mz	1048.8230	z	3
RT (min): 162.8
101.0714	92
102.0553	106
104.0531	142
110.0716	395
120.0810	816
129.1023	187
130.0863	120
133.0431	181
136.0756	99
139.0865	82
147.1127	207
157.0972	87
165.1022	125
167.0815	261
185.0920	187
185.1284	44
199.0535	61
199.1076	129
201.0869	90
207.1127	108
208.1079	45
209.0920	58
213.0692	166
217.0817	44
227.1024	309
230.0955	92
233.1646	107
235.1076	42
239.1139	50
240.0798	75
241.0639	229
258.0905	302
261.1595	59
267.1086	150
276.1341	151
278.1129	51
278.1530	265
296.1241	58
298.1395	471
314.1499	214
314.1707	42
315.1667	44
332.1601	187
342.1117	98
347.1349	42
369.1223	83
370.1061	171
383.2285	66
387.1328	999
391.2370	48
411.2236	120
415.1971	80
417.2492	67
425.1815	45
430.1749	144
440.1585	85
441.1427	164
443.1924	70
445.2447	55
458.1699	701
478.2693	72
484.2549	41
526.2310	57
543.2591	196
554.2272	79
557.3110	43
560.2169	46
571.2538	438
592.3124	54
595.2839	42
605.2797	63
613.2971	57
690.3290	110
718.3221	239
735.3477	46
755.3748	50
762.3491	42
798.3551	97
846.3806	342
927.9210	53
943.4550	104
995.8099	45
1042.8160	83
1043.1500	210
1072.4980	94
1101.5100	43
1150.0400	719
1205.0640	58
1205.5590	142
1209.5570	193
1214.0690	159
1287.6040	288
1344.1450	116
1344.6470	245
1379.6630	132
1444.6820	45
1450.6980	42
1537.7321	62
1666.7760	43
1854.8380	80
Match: C[+57.0215]PEALFQPSFLGMESAGIHESTYNSIMK
Confidence: 0.99
Also possible: none close
Modifications: carbamidomethylation on C1
Elemental formula: C138H210N34O44S3
Monoisotopic mass: 3143.4402 Da
Explained intensity: 85%
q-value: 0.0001
Interpreted peaks: 101.0714 is imm. Q, 102.0553 is imm. E, 104.0531 is imm. M, 110.0716 is imm. H, 120.0810 is imm. F, 129.1023 is y1-H2O, 130.0863 is y1-NH3, 133.0431 is a1, 136.0756 is imm. Y, 147.1127 is y1, 157.0972 is int PS-CO, 167.0815 is int PS-H2O, 185.0920 is int PS, 185.1284 is int AL, 199.1076 is int PE-CO, 201.0869 is int EA, 207.1127 is int SF-CO, 209.0920 is int PE-H2O, 217.0817 is int ES, 227.1024 is int PE, 230.0955 is a2, 233.1646 is int LF-CO, 235.1076 is int SF, 239.1139 is int HE-CO, 240.0798 is b2-H2O, 258.0905 is b2, 261.1595 is int LF, 267.1086 is int HE, 276.1341 is int FQ, 278.1129 is int YN, 278.1530 is y2, 298.1395 is int PEA, 314.1499 is int PSF-H2O, 314.1707 is int EAL, 315.1667 is int NSI, 332.1601 is int PSF, 369.1223 is b3-H2O, 387.1328 is b3, 391.2370 is y3, 411.2236 is int PEAL, 430.1749 is a4, 440.1585 is b4-H2O, 445.2447 is int PSFL, 458.1699 is b4, 478.2693 is y4, 543.2591 is a5, 571.2538 is b5, 592.3124 is y5, 605.2797 is y10++, 690.3290 is y12++, 718.3221 is b6, 755.3748 is y6, 846.3806 is b7, 927.9210 is y17++, 943.4550 is y8, 1042.8160 is precursor-H2O+++, 1043.1500 is precursor-NH3+++, 1072.4980 is y9, 1101.5100 is b20++, 1150.0400 is y21++, 1205.0640 is y22-H2O++, 1205.5590 is y22-NH3++, 1209.5570 is y10, 1214.0690 is y22++, 1287.6040 is y23++, 1344.1450 is y24++, 1344.6470 is y24++ isotope, 1379.6630 is y12, 1450.6980 is y13, 1537.7321 is y14, 1666.7760 is y15, 1854.8380 is y17

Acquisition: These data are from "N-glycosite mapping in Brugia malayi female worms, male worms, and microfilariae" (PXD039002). Sampled organism(s): Brugia malayi. The study maps N-linked glycosylation sites across the proteome of the filarial parasite Brugia malayi at three host stages: adult female worms, adult male worms and microfilariae. Tryptic peptides were deglycosylated with PNGase F in 18O water, either without enrichment (total) or after Fbs1-GYR enrichment of N-glycopeptides. Each stage sample was a pooled lysate analysed in technical triplicate. Sample conditions: material: whole worms; time: adult male; treatment: PNGase F deglycosylation in 18O water; extract: total tryptic peptides (no enrichment). Protease used: trypsin. The measurements were made on Q Exactive.